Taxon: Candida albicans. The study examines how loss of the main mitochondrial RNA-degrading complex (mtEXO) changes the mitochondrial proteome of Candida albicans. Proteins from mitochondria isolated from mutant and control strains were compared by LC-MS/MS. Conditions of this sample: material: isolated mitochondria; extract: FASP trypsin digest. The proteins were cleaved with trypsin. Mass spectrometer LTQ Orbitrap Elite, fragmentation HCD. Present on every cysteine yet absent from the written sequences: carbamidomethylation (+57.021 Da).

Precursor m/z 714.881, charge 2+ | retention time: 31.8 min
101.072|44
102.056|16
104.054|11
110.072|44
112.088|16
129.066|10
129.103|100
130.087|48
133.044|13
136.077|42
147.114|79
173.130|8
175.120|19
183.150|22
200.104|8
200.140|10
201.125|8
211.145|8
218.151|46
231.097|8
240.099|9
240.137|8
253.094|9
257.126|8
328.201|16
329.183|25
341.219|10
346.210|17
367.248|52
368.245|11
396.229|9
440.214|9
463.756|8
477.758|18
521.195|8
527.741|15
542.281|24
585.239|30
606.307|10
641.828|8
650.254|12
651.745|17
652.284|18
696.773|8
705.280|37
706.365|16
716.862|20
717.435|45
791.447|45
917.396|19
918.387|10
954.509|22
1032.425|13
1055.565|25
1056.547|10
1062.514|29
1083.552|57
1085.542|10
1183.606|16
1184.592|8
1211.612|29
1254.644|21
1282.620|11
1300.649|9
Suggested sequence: PIRPPTEYEQAK
Confidence in the match: confident
Modified residues: none | Formula: C64H101N17O20 | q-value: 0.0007 | Organism: Candida albicans | Order not shown by the fragments: P1-I2, P4-E7
Assignments:
* 101.072 = imm. Q
* 102.056 = imm. E
* 112.088 = imm. R-17
* 129.103 = y(1)-18
* 130.087 = y(1)-17
* 136.077 = imm. Y
* 147.114 = y(1)
* 183.150 = a(2)
* 200.104 = int(QA)
* 200.140 = y(2)-18
* 201.125 = y(2)-17
* 211.145 = b(2)
* 218.151 = y(2)
* 231.097 = int(TE)
* 328.201 = y(3)-18
* 329.183 = y(3)-17
* 346.210 = y(3)
* 367.248 = b(3)
* 396.229 = b(7)^2
* 477.758 = b(8)^2
* 542.281 = b(9)^2
* 606.307 = b(10)^2
* 641.828 = b(11)^2
* 706.365 = precursor-17^2
* 791.447 = b(7)
* 954.509 = b(8)
* 1062.514 = y(9)
* 1083.552 = b(9)
* 1211.612 = b(10)